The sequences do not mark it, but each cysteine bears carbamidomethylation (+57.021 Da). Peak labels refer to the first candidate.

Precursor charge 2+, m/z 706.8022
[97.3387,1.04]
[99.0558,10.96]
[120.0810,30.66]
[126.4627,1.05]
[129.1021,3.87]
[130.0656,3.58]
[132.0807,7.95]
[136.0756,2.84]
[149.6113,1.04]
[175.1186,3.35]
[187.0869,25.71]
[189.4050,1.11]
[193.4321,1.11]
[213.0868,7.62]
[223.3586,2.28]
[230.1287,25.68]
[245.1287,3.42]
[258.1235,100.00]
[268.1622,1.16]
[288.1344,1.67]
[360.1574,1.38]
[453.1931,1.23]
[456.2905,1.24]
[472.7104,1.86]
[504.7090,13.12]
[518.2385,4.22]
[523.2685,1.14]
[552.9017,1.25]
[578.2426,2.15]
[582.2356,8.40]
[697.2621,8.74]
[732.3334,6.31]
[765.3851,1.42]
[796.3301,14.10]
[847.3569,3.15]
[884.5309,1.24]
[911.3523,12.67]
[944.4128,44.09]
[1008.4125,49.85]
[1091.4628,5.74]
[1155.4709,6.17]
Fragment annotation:
175.1186 → y1
453.1931 → y3
582.2356 → y4
697.2621 → y5
796.3301 → y6
911.3523 → y7
1008.4125 → y8
504.7090 → y8^2
1155.4709 → y9
578.2426 → y9^2
258.1235 → b2
518.2385 → y4-CH4SO
732.3334 → y6-CH4SO
847.3569 → y7-CH4SO
944.4128 → y8-CH4SO
472.7104 → y8-CH4SO^2
230.1287 → a2
213.0868 → int(PD)
245.1287 → int(FP)
360.1574 → int(FPD)
120.0810 → Imm-F
Matches:
#1 AWFPDVDEMM[Oxidation]R (prob. 0.50)
#2 AWFPDVDEM[Oxidation]MR (prob. 0.45)
The fragments leave the site open.

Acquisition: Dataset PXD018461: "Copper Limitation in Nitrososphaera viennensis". Material from Nitrososphaera viennensis EN76 was analysed. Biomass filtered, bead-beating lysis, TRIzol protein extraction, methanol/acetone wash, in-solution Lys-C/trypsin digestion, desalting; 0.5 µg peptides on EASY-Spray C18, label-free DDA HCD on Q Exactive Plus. Recorded for this sample: strain: EN76; material: cells; treatment: copper limitation (TETA chelator); time: 13 days; extract: TRIzol protein extract. Protein digestion was performed with trypsin. Run on Q Exactive Plus. Processing: isotope clusters collapsed and converted to charge 1; other peaks left as measured.